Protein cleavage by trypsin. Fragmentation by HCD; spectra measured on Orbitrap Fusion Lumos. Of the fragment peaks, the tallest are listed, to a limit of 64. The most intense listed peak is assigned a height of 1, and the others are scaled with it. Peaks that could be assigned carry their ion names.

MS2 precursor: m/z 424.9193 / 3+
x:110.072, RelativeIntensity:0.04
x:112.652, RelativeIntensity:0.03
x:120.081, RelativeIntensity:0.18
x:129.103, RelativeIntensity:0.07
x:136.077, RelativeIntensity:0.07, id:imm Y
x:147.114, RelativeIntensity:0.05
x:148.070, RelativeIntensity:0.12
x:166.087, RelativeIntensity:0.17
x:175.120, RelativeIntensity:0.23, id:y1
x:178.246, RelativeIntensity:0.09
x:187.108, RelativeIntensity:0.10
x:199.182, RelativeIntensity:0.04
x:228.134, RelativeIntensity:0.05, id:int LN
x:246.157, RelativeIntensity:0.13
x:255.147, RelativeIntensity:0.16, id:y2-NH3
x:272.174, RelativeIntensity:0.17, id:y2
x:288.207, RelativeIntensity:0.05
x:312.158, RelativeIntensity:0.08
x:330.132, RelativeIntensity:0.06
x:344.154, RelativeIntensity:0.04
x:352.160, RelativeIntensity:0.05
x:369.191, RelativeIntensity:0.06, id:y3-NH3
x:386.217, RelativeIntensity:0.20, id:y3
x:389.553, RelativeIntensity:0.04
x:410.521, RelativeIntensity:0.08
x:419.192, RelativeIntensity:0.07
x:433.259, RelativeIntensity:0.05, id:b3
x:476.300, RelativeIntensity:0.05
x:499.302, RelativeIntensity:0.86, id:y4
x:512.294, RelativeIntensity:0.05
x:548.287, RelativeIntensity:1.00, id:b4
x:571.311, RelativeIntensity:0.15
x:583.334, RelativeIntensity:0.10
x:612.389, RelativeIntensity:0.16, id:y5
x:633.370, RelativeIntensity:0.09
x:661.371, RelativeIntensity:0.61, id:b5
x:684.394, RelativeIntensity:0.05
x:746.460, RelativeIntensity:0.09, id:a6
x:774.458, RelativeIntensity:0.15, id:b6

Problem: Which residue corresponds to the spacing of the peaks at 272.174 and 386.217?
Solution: A difference of 114.043 is observed; it matches asparagine (N), residue mass 114.043.

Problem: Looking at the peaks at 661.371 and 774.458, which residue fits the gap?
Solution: The match is leucine or isoleucine (L/I): gap 113.087, residue mass 113.084.

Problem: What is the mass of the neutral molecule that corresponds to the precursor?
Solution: That works out to 1271.736 Da: (m/z − 1.00728) × 3.

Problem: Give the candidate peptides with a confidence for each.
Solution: RYLDLILNPR, very high, 99%

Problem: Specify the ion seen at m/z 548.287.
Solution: m/z 548.287 represents b4, namely the first 4 residues (RYLD), charge 1+.

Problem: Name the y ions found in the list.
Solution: y1, y2, y3, y4 and y5.

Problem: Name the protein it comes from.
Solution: Lysine--tRNA ligase (kars-1, Q22099), residues 209 to 218.